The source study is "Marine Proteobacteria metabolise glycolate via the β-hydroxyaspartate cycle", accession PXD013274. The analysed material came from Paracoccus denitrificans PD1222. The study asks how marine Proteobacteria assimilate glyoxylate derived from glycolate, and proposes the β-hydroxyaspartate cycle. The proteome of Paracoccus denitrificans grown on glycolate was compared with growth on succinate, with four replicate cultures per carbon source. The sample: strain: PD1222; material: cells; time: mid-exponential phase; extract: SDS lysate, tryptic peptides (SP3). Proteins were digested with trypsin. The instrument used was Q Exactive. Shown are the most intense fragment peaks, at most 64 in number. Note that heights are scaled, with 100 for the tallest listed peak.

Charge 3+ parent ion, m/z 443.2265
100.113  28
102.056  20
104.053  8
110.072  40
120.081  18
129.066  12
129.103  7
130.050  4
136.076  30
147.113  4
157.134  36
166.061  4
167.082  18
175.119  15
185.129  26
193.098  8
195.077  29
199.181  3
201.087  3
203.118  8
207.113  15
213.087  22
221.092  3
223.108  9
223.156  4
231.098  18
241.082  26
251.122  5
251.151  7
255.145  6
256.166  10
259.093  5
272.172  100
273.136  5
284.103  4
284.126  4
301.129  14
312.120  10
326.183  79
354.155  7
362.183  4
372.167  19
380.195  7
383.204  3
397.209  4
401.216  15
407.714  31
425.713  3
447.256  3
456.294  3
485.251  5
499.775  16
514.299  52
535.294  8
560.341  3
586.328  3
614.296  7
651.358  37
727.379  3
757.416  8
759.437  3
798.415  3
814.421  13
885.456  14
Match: EEALAYHLEPR
ID confidence: 0.99
Theoretical neutral mass: 1326.6568 Da
Precursor mass error: +0.6 ppm
Intensity explained: 72%
Bonds covered: 9 of 10
From protein: Malate dehydrogenase (Oxaloacetate-decarboxylating) (NADP(+)), Phosphate acetyltransferase (Pden_0848, A1B0B6)
Neutral mass: 1326.658 Da
Order not fixed by the main ion series: none
Labelled peaks: a1 102.056, imm. H 110.072, imm. Y 136.076, internal AL-CO 157.134, y1 175.119, internal AL 185.129, internal EA 201.087, internal HL-CO 223.156, a2 231.098, b2-H2O 241.082, internal HL 251.151, y2-NH3 255.145, internal ALA 256.166, b2 259.093, y2 272.172, internal YH-CO 273.136, internal YH 301.129, b3-H2O 312.120, y5^2+ 326.183, internal HLE-H2O 362.183, internal AYH 372.167, internal HLE 380.195, y3-H2O 383.204, y3 401.216, y6^2+ 407.714, internal LAYH 485.251, y8^2+ 499.775, y4 514.299, y9^2+ 535.294, y5 651.358, y6 814.421, y7 885.456